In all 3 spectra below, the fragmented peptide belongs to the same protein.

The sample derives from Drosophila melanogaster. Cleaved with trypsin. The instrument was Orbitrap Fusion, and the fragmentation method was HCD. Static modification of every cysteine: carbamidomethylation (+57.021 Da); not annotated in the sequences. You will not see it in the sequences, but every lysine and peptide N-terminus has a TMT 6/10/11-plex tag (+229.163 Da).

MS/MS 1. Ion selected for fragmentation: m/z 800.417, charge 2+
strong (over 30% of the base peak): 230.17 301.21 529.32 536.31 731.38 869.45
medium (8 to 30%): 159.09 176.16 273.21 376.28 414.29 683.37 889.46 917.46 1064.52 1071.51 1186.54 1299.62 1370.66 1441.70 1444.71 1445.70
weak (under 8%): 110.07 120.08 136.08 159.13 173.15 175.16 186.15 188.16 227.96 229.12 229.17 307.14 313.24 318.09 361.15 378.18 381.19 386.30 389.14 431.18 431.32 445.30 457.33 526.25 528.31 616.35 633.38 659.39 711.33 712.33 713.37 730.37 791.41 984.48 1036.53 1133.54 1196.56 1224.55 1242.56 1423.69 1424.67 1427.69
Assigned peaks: [(376.28, "y1"), (536.31, "y2"), (683.37, "y3"), (869.45, "y4"), (984.48, "y5"), (1071.51, "y6"), (1186.54, "y7"), (1299.62, "y8"), (301.21, "b1"), (414.29, "b2"), (529.32, "b3"), (616.35, "b4"), (731.38, "b5"), (917.46, "b6"), (1064.52, "b7"), (1224.55, "b8"), (713.37, "b5-H2O"), (273.21, "a1"), (386.30, "a2"), (889.46, "a6"), (1036.53, "a7"), (1196.56, "a8"), (791.41, "prec-H2O 2+"), (229.12, "LD internal"), (318.09, "DSD internal"), (389.14, "SDW internal"), (431.18, "LDSD internal"), (120.08, "Imm-F"), (159.09, "Imm-W"), (230.17, "whole tag")]
Proposed sequence: ALDSDWFCK
Est. probability: 0.99
Close rivals: none in contention

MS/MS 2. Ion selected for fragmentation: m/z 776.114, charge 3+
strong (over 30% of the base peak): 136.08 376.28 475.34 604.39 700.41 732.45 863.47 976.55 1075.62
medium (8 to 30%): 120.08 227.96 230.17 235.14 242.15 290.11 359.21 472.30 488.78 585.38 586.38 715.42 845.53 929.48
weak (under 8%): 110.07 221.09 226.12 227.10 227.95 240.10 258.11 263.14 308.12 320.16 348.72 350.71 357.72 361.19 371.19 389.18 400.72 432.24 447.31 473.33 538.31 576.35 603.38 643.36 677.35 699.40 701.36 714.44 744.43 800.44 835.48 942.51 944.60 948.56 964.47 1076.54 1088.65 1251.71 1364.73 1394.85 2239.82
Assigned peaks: [(376.28, "y1"), (475.34, "y2"), (604.39, "y3"), (732.45, "y4"), (845.53, "y5"), (944.60, "y6"), (1088.65, "y8"), (1251.71, "y9"), (359.21, "b1"), (472.30, "b2"), (585.38, "b3"), (700.41, "b4"), (863.47, "b5"), (976.55, "b6"), (1075.62, "b7"), (586.38, "y3-H2O"), (714.44, "y4-H2O"), (715.42, "y4-NH3"), (357.72, "y4-H2O 2+"), (1364.73, "b10-H2O"), (835.48, "a5"), (948.56, "a6"), (221.09, "YG internal"), (235.14, "VY-CO internal"), (240.10, "QE-H2O internal"), (242.15, "IQ internal"), (258.11, "QE internal"), (263.14, "VY internal"), (290.11, "YGS-H2O internal"), (308.12, "YGS internal"), (320.16, "VYG internal"), (371.19, "IQE internal"), (136.08, "Imm-Y"), (230.17, "whole tag")]
Proposed sequence: ELIDYIVYGSVIQEVK
Est. probability: 0.99
Close rivals: none in contention

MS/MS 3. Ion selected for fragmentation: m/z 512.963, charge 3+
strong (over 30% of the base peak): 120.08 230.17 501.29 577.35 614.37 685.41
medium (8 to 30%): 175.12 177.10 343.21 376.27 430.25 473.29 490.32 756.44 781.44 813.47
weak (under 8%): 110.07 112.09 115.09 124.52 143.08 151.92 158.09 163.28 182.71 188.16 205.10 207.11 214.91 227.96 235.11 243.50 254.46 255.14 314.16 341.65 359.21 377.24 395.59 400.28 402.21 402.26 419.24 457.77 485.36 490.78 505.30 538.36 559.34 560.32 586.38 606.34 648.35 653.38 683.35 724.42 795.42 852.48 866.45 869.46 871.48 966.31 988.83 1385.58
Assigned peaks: [(376.27, "y1"), (490.32, "y2"), (577.35, "y3"), (724.42, "y4"), (781.44, "y5"), (852.48, "y6"), (359.21, "b1"), (430.25, "b2"), (501.29, "b3"), (614.37, "b4"), (685.41, "b5"), (756.44, "b6"), (813.47, "b7"), (559.34, "y3-H2O"), (560.32, "y3-NH3"), (402.26, "a2"), (473.29, "a3"), (586.38, "a4"), (115.09, "AA-CO internal"), (143.08, "AA internal"), (177.10, "GF-CO internal"), (205.10, "GF internal"), (207.11, "FS-CO internal"), (235.11, "FS internal"), (120.08, "Imm-F"), (230.17, "whole tag")]
Proposed sequence: EAALAAGFSNK
Est. probability: 0.99
Close rivals: none in contention

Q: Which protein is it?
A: acetyl-CoA C-acyltransferase (Mtpbeta, O77466).

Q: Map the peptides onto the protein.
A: ELIDYIVYGSVIQEVK (86-101), EAALAAGFSNK (108-118), ALDSDWFCK (383-391).

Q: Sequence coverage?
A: Residue count: 36 covered of 469 total (8%).